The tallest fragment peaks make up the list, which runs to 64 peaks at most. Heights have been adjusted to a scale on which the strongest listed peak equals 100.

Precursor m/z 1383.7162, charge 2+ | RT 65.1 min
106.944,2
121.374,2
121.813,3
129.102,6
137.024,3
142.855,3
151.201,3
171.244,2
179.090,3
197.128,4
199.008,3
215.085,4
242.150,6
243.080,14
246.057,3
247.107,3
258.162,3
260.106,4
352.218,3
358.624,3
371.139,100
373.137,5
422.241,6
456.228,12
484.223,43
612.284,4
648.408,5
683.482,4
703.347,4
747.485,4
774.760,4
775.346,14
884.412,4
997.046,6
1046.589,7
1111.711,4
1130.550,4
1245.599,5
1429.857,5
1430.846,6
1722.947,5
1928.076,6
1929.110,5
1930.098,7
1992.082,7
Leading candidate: C(+39.99)VQIQYPTATGAGFNSIIDVLLM(+15.99)KK
Certainty: low, 40%
Alternatives: none close
Peaks accounted for: 129.102 = y1-H2O; 215.085 = a2; 242.150 = internal-QI; 243.080 = b2; 371.139 = b3; 422.241 = y3; 456.228 = a4; 484.223 = b4; 612.284 = b5; 648.408 = y5; 683.482 = y6-CH4SO; 747.485 = y6; 775.346 = b6; 1111.711 = y10-CH4SO; 1722.947 = y16; 1928.076 = y19-CH4SO; 1992.082 = y19

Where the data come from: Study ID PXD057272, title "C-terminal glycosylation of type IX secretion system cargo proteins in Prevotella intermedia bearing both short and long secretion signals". Taxon: Prevotella intermedia ATCC 25611 = DSM 20706. Recorded for this sample: strain: ATCC 25611; medium: brain-heart infusion and tryptic soy broth with hemin, vitamin K and cysteine; time: 24 h growth. For digestion, trypsin was used. Analysis was carried out on Orbitrap Fusion Lumos.